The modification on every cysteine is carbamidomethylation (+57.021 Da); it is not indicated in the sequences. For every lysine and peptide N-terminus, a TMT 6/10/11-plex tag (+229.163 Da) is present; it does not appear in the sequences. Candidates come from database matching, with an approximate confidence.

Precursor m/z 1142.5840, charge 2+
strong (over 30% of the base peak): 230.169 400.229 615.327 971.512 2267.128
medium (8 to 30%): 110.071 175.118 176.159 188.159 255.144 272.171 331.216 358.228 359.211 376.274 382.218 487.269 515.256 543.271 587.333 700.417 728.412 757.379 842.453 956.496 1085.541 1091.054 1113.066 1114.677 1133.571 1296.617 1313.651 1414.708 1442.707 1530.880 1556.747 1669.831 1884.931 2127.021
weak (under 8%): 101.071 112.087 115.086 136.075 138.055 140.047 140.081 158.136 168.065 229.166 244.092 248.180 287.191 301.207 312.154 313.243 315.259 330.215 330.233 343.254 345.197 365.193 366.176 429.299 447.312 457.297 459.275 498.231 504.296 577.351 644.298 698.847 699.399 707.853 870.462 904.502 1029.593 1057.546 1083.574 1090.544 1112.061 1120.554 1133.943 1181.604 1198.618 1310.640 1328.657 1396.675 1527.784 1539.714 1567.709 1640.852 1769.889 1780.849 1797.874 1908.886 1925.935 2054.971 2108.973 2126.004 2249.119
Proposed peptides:
1. EQQLNNELDTILEDQPR - near certain
Modified residues: only the fixed ones
Formula: C93[13C]4H159N26[15N]O36
Calculated mass: 2283.1546 Da
Precursor mass error: -0.5 ppm
Protein match: Conserved oligomeric Golgi complex subunit 4 (NEMVEDRAFT_v1g161387, A7RPW3)
Protein positions: 27-43
Species: Nematostella vectensis
Measured neutral mass: 2283.153 Da
Fragment matches: intact tag at 230.169; y3 at 400.229; y8 at 971.512; b3 at 615.327; b1 at 359.211; y1 at 175.118; b2 at 487.269; y2-17 at 255.144; b4 at 728.412; b9 at 1313.651; y2 at 272.171; y4 at 515.256; b7 at 1085.541; b5 at 842.453; a1 at 331.216; a3 at 587.333; y13 at 1556.747; y14 at 1669.831; b14 at 1884.931; precursor-18(2+) at 1133.571; y3-18 at 382.218; y12 at 1442.707; y6 at 757.379; b6 at 956.496; b10 at 1414.708; a4 at 700.417; b9-17 at 1296.617; b11 at 1527.784; a2 at 459.275; b8 at 1198.618; y15 at 1797.874; y11 at 1328.657; y5 at 644.298; y16 at 1925.935; b12 at 1640.852; b10-18 at 1396.675; y7 at 870.462; y13-17 at 1539.714; a7 at 1057.546; imm(Q) at 101.071; imm(R-17) at 112.087; internal NE at 244.092; b8-17 at 1181.604; y4-17 at 498.231; b13 at 1769.889; y15-17 at 1780.849

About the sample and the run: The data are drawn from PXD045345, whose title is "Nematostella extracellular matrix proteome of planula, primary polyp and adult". The sample comes from Nematostella vectensis. Experimental condition: material: decellularized mesoglea (extracellular matrix). The protein sample was treated with trypsin for digestion. Mass spectrometer used: Q Exactive.